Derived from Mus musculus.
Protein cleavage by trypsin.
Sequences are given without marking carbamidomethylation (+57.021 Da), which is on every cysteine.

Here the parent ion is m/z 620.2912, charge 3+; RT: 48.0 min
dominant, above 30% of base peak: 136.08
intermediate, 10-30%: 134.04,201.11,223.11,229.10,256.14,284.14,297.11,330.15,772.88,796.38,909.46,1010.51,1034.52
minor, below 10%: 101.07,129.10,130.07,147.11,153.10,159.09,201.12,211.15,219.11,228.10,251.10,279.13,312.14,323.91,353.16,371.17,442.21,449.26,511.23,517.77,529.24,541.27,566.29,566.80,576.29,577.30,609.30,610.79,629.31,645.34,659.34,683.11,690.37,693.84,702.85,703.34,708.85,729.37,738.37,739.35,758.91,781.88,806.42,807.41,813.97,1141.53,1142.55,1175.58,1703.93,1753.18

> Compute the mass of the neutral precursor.
By the relation M = (m/z − 1.00728) × 3, M is 1857.852 Da.

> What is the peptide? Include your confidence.
DIKHDPSLQPWSASYD (0.99)

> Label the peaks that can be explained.
101.07 immonium Q
134.04 y1
136.08 immonium Y
159.09 immonium W
201.12 a2
297.11 y2
353.16 int PWS-H2O
371.17 int PWS
442.21 int PWSA
517.77 b9++
529.24 int PWSAS
566.29 b10++
609.30 b5
659.34 b11++
693.84 b12-H2O++
702.85 b12++
729.37 b13-H2O++
738.37 b13++
772.88 b14-H2O++
781.88 b14++
1034.52 b9

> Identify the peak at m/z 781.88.
m/z 781.88: b14++, the first 14 residues (DIKHDPSLQPWSAS), charge 2+.